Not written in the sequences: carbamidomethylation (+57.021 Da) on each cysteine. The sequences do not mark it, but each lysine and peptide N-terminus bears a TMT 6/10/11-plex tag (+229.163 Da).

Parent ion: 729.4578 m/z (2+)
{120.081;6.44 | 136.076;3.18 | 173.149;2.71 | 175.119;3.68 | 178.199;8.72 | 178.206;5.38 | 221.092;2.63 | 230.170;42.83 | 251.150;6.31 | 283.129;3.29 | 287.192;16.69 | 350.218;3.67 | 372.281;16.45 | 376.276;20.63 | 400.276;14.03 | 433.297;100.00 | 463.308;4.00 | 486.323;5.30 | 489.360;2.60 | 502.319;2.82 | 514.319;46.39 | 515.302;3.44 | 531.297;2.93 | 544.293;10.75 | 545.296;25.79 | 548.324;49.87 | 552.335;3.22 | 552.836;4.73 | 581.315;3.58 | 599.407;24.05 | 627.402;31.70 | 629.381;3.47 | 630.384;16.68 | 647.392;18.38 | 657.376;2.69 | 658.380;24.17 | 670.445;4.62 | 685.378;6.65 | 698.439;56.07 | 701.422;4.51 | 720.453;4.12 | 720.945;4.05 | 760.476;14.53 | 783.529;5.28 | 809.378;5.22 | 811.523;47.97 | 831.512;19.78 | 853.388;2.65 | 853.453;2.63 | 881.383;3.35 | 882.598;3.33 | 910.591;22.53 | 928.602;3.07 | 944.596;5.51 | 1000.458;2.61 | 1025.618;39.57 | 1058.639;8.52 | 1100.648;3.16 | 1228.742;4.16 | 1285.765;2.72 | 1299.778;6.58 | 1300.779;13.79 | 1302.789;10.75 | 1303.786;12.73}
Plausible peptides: {"GINIALVN(+0.98)GK": "almost certain, 99%"}
Modifications: deamidation on N8 | Theoretical neutral mass: 1456.9019 Da | Intensity explained: 73% | Species: Mus musculus | Precursor neutral mass: 1456.901 Da
Ions assigned:
{120.081;6.44 = none | 136.076;3.18 = none | 173.149;2.71 = none | 175.119;3.68 = none | 178.199;8.72 = none | 178.206;5.38 = none | 221.092;2.63 = none | 230.170;42.83 = cleaved tag | 251.150;6.31 = none | 283.129;3.29 = none | 287.192;16.69 = b1 | 350.218;3.67 = none | 372.281;16.45 = a2 | 376.276;20.63 = y1 | 400.276;14.03 = b2 | 433.297;100.00 = y2 | 463.308;4.00 = none | 486.323;5.30 = a3 | 489.360;2.60 = none | 502.319;2.82 = none | 514.319;46.39 = b3 | 515.302;3.44 = none | 531.297;2.93 = y3-17 | 544.293;10.75 = none | 545.296;25.79 = none | 548.324;49.87 = y3 | 552.335;3.22 = none | 552.836;4.73 = none | 581.315;3.58 = none | 599.407;24.05 = a4 | 627.402;31.70 = b4 | 629.381;3.47 = y4-18 | 630.384;16.68 = none | 647.392;18.38 = y4 | 657.376;2.69 = none | 658.380;24.17 = none | 670.445;4.62 = a5 | 685.378;6.65 = none | 698.439;56.07 = b5 | 701.422;4.51 = none | 720.453;4.12 = precursor-18^2 | 720.945;4.05 = precursor-17^2 | 760.476;14.53 = y5 | 783.529;5.28 = a6 | 809.378;5.22 = none | 811.523;47.97 = b6 | 831.512;19.78 = y6 | 853.388;2.65 = none | 853.453;2.63 = none | 881.383;3.35 = none | 882.598;3.33 = a7 | 910.591;22.53 = b7 | 928.602;3.07 = none | 944.596;5.51 = y7 | 1000.458;2.61 = none | 1025.618;39.57 = b8 | 1058.639;8.52 = y8 | 1100.648;3.16 = none | 1228.742;4.16 = none | 1285.765;2.72 = none | 1299.778;6.58 = none | 1300.779;13.79 = none | 1302.789;10.75 = none | 1303.786;12.73 = none}

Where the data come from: Sampled organism(s): Mus musculus. Conditions of this sample: run type: fraction series; material: liver; genotype: Hlcs floxed; time: 24 h fasted; tmt mix: eGFP-injected control and iCre-injected Hlcs liver knockout; fraction: 9. Digestion protease: trypsin. Tandem mass spectra were obtained on Orbitrap Fusion Lumos by means of HCD fragmentation.